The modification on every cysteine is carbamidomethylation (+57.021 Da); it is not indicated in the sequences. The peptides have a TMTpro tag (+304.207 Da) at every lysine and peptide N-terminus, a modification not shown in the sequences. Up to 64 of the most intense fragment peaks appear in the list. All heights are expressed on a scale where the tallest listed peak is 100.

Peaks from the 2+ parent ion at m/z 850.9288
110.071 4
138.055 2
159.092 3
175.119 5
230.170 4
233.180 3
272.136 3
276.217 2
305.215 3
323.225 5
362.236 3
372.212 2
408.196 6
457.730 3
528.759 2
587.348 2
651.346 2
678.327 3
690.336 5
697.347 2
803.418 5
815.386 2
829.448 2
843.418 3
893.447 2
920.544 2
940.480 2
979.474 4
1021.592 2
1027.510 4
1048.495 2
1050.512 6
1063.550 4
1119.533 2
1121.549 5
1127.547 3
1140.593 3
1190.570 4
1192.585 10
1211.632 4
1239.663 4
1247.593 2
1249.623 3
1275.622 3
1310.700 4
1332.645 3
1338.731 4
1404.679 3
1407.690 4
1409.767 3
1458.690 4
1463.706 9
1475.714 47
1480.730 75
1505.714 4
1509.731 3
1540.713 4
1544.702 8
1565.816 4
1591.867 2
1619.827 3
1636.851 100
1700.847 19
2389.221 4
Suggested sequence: GM[+15.9949]AAAGNYAWVNR
Certainty: 0.90
Monoisotopic mass: 1699.8425 Da | Precursor error: +0.3 ppm | Share of listed intensity explained: 18% | Bonds covered: 8 of 12 | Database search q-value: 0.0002 | From protein: RNA-splicing ligase RtcB homolog (Rtcb, Q6AYT3) | Residues: 309-321 | Species: Rattus norvegicus | Precursor neutral mass: 1699.843 Da | Order not fixed by the main ion series: G6-N7, Y8-A9, W10-N12
Assignments:
parent: 1700.847
y11: 1192.585
y9: 1050.512
y10: 1121.549
y1: 175.119
b9-64: 1063.550
y8: 979.474
immonium W: 159.092
cleaved tag: 305.215
y12-64: 1275.622
b1: 362.236
b9: 1127.547
b10-64: 1249.623
y2-17: 272.136
b4-64: 587.348
b7-64: 829.448
b7: 893.447
b4: 651.346

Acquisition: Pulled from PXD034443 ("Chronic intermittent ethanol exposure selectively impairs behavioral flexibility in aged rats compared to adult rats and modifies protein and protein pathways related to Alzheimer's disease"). The sample was prepared from Rattus norvegicus. Conditions of this sample: material: hippocampus; time: young adult (8 weeks old at start); tmt mix: ethanol gavage and water gavage rats; fraction: 2. Digestion enzyme: trypsin. Instrument = Q Exactive HF.